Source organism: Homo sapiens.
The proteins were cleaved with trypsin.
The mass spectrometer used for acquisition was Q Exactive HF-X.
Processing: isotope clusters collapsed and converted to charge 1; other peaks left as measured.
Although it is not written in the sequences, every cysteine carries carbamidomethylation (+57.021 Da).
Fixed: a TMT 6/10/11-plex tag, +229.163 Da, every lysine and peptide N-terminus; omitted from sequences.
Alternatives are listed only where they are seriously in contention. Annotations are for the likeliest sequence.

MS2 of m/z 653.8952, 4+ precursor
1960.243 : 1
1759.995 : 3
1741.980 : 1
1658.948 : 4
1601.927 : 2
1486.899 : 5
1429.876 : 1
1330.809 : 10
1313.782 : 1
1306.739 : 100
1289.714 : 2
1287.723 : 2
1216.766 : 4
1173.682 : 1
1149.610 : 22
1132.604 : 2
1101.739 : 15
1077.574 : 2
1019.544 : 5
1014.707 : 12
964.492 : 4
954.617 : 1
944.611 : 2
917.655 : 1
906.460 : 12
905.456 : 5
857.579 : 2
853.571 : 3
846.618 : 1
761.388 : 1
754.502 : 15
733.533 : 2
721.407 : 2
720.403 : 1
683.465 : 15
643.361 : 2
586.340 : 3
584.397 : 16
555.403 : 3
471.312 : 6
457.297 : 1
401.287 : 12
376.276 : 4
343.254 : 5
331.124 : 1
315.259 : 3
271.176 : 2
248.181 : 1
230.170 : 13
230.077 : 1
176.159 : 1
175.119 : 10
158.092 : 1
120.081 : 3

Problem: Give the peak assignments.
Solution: y1 376.28, y2 733.53, y3 846.62, y4 917.66, y5 1014.71, y6 1101.74, y7 1216.77, y8 1330.81, y9 1429.88, y10 1486.90, y11 1601.93, y12 1658.95, y13 1760.00, b1 343.25, b3 471.31, b4 584.40, b5 683.47, b6 754.50, b7 853.57, b8 954.62, y8-NH3 1313.78, y13-H2O 1741.98, a1 315.26, internal-GDG 230.08, internal-TGDG 331.12, cleaved tag 230.17

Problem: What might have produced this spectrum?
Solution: LGAIVAVTGDGVNDSPALKK (confident, 99%)

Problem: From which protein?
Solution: Potassium-transporting ATPase alpha chain 1 (ATP4A, P20648), residues 719 to 738.

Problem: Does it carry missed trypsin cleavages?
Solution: Cleavage was missed after K19, for a total of 1.

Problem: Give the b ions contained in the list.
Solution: b1, b3, b4, b5, b6, b7 and b8.

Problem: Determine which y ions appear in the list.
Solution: y1, y2, y3, y4, y5, y6, y7, y8, y9, y10, y11, y12 and y13.